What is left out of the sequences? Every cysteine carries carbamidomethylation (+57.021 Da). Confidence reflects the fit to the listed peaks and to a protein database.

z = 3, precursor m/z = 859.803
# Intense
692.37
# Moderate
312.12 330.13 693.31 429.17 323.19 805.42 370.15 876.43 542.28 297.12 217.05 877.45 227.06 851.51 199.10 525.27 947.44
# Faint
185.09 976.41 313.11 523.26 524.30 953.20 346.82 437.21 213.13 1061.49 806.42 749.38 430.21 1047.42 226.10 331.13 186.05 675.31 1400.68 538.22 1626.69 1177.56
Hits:
#1 DTIVLLCK(+8)PEPELNAAIPSANPAK(+8): firm, 99%
Modifications: a heavy SILAC label on K8 and a heavy SILAC label on K24 | Elemental formula: C101[13C]12H189N25[15N]4O36S | Matched intensity: 77% | Protein match: Programmed cell death 6-interacting protein (PDCD6IP, Q8WUM4) | Stretches of unproven order: D1-T2, L6-K8, P9-E10, P11-L13, P18-A20, A23-K24
Annotation: 199.10 b2-H2O; 217.05 b2; 226.10 y2; 312.12 b3-H2O; 323.19 y3; 330.13 b3; 346.82 y7²⁺; 429.17 b4; 430.21 b4 13C; 437.21 y4; 525.27 b9²⁺ or b5-NH3; 542.28 b5; 675.31 y7-NH3; 692.37 y7; 693.31 y7 13C; 805.42 y8; 806.42 y8 13C; 851.51 b15²⁺; 876.43 y9; 877.45 y9 13C; 947.44 y10; 953.20 y18-H2O²⁺; 1061.49 y11; 1177.56 b10; 1400.68 y14; 1626.69 y16

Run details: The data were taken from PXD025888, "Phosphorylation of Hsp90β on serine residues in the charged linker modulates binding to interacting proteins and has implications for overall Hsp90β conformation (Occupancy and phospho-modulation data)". The analysed material came from Homo sapiens. The data come from Orbitrap Fusion. MS2 resolution: low (0.5 m/z tolerance).